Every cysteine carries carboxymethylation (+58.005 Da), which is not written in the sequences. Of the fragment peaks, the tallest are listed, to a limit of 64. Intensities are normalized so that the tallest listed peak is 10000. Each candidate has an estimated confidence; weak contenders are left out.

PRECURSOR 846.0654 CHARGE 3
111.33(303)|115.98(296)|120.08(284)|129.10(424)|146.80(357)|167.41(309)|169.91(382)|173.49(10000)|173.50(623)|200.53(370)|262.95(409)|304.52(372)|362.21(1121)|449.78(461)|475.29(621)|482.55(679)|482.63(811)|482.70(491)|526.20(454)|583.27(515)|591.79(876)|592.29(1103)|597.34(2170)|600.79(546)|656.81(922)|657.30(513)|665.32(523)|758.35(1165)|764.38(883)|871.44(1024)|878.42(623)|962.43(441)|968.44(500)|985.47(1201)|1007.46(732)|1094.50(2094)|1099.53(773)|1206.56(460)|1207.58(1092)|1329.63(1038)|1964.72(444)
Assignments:
ion	m/z
y3 +SQK	362.21
y4 +L	475.29
y7 +SSD	764.38
y8 +N	878.42
y9 +E	1007.46
y10 +S	1094.50
y11 +I	1207.58
b5	597.34
b6 +C	758.35
b7 +L	871.44
b8 +N	985.47
b9 +N	1099.53
b10(2+) +T	600.79
b11 +E	1329.63
b11(2+)	665.32
y1-H2O	129.10
b8-NH3	968.44
b10-H2O(2+)	591.79
b10-NH3(2+)	592.29
Proposed sequence: [Formyl]-RAELVCLNNTEISENSSDLSQK (70%)
Measured neutral mass: 2535.174 Da

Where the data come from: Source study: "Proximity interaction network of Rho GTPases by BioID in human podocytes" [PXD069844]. The sample analysed here came from Homo sapiens. Protein digestion was performed with trypsin. Instrument | Orbitrap Fusion.